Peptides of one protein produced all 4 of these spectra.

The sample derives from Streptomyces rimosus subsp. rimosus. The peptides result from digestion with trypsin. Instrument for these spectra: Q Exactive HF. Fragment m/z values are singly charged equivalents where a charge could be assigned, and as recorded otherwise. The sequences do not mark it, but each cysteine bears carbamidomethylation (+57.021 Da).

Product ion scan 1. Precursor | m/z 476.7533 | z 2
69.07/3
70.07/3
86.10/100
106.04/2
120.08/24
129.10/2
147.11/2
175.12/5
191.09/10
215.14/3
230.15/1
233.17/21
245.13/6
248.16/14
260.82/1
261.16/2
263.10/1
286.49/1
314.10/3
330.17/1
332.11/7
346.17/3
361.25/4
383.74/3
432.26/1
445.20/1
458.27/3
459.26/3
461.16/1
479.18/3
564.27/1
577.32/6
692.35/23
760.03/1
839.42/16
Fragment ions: y1 at 147.11; y2 at 248.16; y3 at 361.25; y5 at 577.32; y6 at 692.35; y7 at 839.42; b2 at 261.16; y1-H2O at 129.10; y2-H2O at 230.15; a2 at 233.17; int IT at 215.14; int FD at 263.10; int DSE-H2O at 314.10; int SEI at 330.17; int DSE at 332.11; int FDSE at 479.18; Imm-L/I at 86.10; Imm-F at 120.08
Best match: IFDSEITK
Confidence: 99%
Next best: -

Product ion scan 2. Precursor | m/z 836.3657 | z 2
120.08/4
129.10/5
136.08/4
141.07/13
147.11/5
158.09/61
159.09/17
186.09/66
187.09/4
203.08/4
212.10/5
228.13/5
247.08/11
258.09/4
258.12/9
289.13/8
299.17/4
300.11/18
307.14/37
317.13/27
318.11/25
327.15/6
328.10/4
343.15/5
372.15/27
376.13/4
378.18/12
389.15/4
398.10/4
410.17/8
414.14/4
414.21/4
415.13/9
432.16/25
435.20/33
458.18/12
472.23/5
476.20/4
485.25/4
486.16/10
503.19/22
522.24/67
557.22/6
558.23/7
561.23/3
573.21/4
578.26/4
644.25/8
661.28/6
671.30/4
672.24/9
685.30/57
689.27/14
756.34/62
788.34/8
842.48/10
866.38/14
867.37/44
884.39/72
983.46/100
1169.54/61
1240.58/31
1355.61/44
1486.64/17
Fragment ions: y1 at 147.11; y2 at 307.14; y3 at 378.18; y4 at 435.20; y5 at 522.24; y6 at 685.30; y7 at 756.34; y8 at 884.39; y9 at 983.46; y10 at 1169.54; y11 at 1240.58; y12 at 1355.61; y13 at 1486.64; b2 at 186.09; b3 at 317.13; b4 at 432.16; b5 at 503.19; b6 at 689.27; b7 at 788.34; y1-H2O at 129.10; y8-H2O at 866.38; y8-NH3 at 867.37; b4-NH3 at 415.13; b5-NH3 at 486.16; b6-NH3 at 672.24; a2 at 158.09; a3 at 289.13; a6 at 661.28; int AM at 203.08; int VQ at 228.13; int MD at 247.08; int AW at 258.12; int VQA at 299.17; int AMD at 318.11; int SGAC at 376.13; int AMDA at 389.15; int WVQ at 414.21; int AWVQ at 485.25; Imm-Y at 136.08; Imm-W at 159.09
Best match: NAMDAWVQAYSGACK
Confidence: 99%
Next best: -

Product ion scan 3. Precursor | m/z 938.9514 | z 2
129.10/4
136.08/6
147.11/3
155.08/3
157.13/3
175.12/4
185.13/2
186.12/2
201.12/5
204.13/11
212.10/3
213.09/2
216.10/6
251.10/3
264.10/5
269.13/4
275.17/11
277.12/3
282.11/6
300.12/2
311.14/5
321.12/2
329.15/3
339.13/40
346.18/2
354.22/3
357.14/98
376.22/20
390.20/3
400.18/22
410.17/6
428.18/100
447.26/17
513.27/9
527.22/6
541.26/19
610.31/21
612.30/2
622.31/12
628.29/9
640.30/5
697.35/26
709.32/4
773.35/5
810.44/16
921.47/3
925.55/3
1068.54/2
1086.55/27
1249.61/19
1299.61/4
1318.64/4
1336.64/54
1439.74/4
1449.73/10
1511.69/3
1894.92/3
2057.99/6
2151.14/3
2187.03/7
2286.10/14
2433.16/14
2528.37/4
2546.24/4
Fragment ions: y1 at 147.11; y2 at 204.13; y3 at 275.17; y4 at 376.22; y5 at 447.26; y7 at 697.35; y8 at 810.44; y10 at 1086.55; y11 at 1249.61; y12 at 1336.64; y13 at 1449.73; b2 at 213.09; b3 at 300.12; b4 at 357.14; b5 at 428.18; b6 at 541.26; b7 at 628.29; y1-H2O at 129.10; y2-H2O at 186.12; y9-H2O at 921.47; y10-H2O at 1068.54; y12-H2O at 1318.64; b3-H2O at 282.11; b4-H2O at 339.13; b5-H2O at 410.17; b8-H2O at 773.35; a4 at 329.15; a5 at 400.18; a6 at 513.27; int AI-CO at 157.13; int AI at 185.13; int IS at 201.12; int SGA at 216.10; int SY at 251.10; int FE at 277.12; int FEL at 390.20; int SYFE at 527.22; Imm-Y at 136.08
Best match: (pyro)-QTSGAISYFELSYATAGK
Confidence: 99%
Next best: -

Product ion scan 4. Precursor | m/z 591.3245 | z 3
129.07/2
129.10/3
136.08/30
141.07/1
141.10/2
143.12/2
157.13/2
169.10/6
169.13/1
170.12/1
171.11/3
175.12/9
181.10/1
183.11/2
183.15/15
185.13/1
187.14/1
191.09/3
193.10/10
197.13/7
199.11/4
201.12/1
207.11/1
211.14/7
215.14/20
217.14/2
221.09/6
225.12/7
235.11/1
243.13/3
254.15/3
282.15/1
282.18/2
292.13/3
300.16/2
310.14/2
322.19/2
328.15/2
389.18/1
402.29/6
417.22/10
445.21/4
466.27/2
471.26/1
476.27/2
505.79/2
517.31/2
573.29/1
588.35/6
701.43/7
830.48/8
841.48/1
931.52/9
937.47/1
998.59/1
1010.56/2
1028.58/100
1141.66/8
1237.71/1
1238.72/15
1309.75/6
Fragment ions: y1 at 175.12; y3 at 402.29; y4 at 517.31; y5 at 588.35; y6 at 701.43; y7 at 830.48; y8 at 931.52; y8^2 at 466.27; y9 at 1028.58; y10 at 1141.66; y11 at 1238.72; y12 at 1309.75; b2 at 243.13; b3 at 300.16; y9-H2O at 1010.56; y9-H2O^2 at 505.79; b2-H2O at 225.12; b3-H2O at 282.15; b4-H2O at 445.21; a2 at 215.14; int AP-CO at 141.10; int LG-CO at 143.12; int IA-CO at 157.13; int AP at 169.10; int LG at 171.11; int PT-H2O at 181.10; int PL-CO at 183.15; int IA at 185.13; int GY-CO at 193.10; int PT at 199.11; int YA-CO at 207.11; int PL at 211.14; int GY at 221.09; int YA at 235.11; int APL at 282.18; int GYA at 292.13; int PTE-H2O at 310.14; int PTE at 328.15; int GYAP at 389.18; Imm-Y at 136.08
Best match: ELGYAPLPTEIADKVR
Confidence: 99%
Next best: -

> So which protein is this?
Phosphate-binding protein (pstS1, A0ABY3Z5U7).

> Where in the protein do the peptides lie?
NAMDAWVQAYSGACK (67-81), IFDSEITK (162-169), QTSGAISYFELSYATAGK (244-261), ELGYAPLPTEIADKVR (353-368).

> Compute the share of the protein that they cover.
Residue count: 57 covered of 375 total (15%).